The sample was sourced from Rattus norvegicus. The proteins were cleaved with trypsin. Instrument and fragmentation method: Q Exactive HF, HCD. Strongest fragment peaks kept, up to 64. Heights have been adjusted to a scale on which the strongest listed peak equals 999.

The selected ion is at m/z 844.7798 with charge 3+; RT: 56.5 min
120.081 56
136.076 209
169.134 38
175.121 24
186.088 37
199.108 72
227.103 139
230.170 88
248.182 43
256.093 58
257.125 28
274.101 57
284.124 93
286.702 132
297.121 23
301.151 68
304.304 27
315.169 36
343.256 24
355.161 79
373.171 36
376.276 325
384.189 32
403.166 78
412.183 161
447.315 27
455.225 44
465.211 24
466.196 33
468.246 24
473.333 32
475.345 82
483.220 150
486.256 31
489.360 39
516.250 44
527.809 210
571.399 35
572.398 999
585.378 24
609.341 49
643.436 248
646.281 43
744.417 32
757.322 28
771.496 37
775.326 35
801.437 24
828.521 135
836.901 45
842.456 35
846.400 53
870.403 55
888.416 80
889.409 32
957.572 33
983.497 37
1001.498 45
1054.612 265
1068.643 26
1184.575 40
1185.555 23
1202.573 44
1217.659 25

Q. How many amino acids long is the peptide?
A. Its length is 21 residues.

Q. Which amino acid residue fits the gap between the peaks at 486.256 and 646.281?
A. With a residue mass of 160.031, cysteine (C) with carbamidomethylation matches the gap of 160.025.

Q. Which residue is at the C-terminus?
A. It is lysine (K).

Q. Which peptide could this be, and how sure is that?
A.
  DGTVLC[Carbamidomethyl]ELINSLYPEGQAPVK[TMT6plex] [0.99]

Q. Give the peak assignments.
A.
* 376.276 = y(1)
* 475.345 = y(2)
* 572.398 = y(3)
* 286.702 = y(3)^2
* 643.436 = y(4)
* 771.496 = y(5)
* 828.521 = y(6)
* 1054.612 = y(8)
* 527.809 = y(8)^2
* 609.341 = y(9)^2
* 274.101 = b(3)
* 373.171 = b(4)
* 486.256 = b(5)
* 646.281 = b(6)
* 775.326 = b(7)
* 888.416 = b(8)
* 1001.498 = b(9)
* 1202.573 = b(11)
* 256.093 = b(3)-H2O
* 355.161 = b(4)-H2O
* 468.246 = b(5)-H2O
* 757.322 = b(7)-H2O
* 870.403 = b(8)-H2O
* 983.497 = b(9)-H2O
* 1184.575 = b(11)-H2O
* 1185.555 = b(11)-NH3
* 186.088 = int GQ
* 199.108 = int PE-CO
* 227.103 = int PE
* 257.125 = int GQA
* 284.124 = int PEG
* 315.169 = int INS
* 403.166 = int LC[Carbamidomethyl]E
* 412.183 = int PEGQ
* 483.220 = int PEGQA
* 516.250 = int LC[Carbamidomethyl]EL
* 136.076 = Imm-Y
* 230.170 = whole tag

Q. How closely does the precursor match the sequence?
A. From the calculated m/z, 844.7788, an error of +1.2 ppm follows.

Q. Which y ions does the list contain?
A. y1, y2, y3, y4, y5, y6, y8 and y9.

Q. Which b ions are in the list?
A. b3, b4, b5, b6, b7, b8, b9 and b11.